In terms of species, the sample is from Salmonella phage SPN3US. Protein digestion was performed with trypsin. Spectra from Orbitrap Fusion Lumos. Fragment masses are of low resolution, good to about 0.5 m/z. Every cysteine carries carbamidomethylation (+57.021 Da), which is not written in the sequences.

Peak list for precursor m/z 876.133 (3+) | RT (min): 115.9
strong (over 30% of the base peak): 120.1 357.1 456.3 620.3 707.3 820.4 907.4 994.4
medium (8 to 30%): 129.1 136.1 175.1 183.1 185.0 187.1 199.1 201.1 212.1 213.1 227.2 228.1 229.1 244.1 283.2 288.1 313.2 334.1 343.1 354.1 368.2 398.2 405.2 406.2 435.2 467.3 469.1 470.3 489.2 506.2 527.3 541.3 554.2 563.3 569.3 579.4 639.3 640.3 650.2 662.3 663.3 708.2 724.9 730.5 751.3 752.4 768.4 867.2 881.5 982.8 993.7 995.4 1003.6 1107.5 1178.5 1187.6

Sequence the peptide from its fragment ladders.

The precursor sits at m/z 876.133 with charge 3+, so the neutral mass is 2625.377 Da.

y-ion ladder, read starting at the C-terminus, from H2O plus a proton (19.018):
y1 175.1: +156.1 = R
y2 288.1: +113.0 = L/I
y 506.2: +218.1 = perhaps A + F, or A + M(+15.99), or M + S (order unknown)
y 563.3: +57.1 = G
y 620.3: +57.0 = G
y 707.3: +87.0 = S
y 820.4: +113.1 = L/I
y 907.4: +87.0 = S
y 994.4: +87.0 = S
y 1107.5: +113.1 = L/I
y 1178.5: +71.0 = A
Taking the last y ion from MH+ leaves 1447.9 = an unassigned stretch

b ions in order from the N-terminus, measured from a proton (1.007):
b2 228.1: +227.1 = perhaps A + R, or K/Q + V, or L/I + N (order unknown)
b3 357.1: +129.0 = E
b4 456.3: +99.2 = V
b5 569.3: +113.0 = L/I
b6 640.3: +71.0 = A
b7 768.4: +128.1 = K/Q
b8 881.5: +113.1 = L/I

b 881.5 plus y 1178.5 differs from the neutral mass plus two protons by 567.4 = an unassigned stretch

Sequence with mass gaps: <227.1>EVLA(K/Q)L<567.4>ALSSLSGG<218.1>LR. L stands for leucine or isoleucine, which have the same mass.

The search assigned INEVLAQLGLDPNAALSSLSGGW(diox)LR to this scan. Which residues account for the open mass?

IN weighs 227.127, for the gap of 227.1.
GLDPNA weighs 567.265, for the gap of 567.4.
W(diox) weighs 218.069, for the gap of 218.1.
The whole peptide comes to 2625.376 Da, against 2625.377 measured.

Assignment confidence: high, 90%
Peak annotations: {"y1": 175.1, "b2": 228.1, "y2": 288.1, "y6++": 354.1, "b3": 357.1, "b4": 456.3, "y3-NH3": 489.2, "y3": 506.2, "a5": 541.3, "y10++": 554.2, "y4": 563.3, "b5": 569.3, "y5": 620.3, "b6": 640.3, "y6": 707.3, "y6 M+1": 708.2, "b14++": 724.9, "b7": 768.4, "y7": 820.4, "b8": 881.5, "y8": 907.4, "y9": 994.4, "y9 M+1": 995.4, "y10": 1107.5, "y11": 1178.5}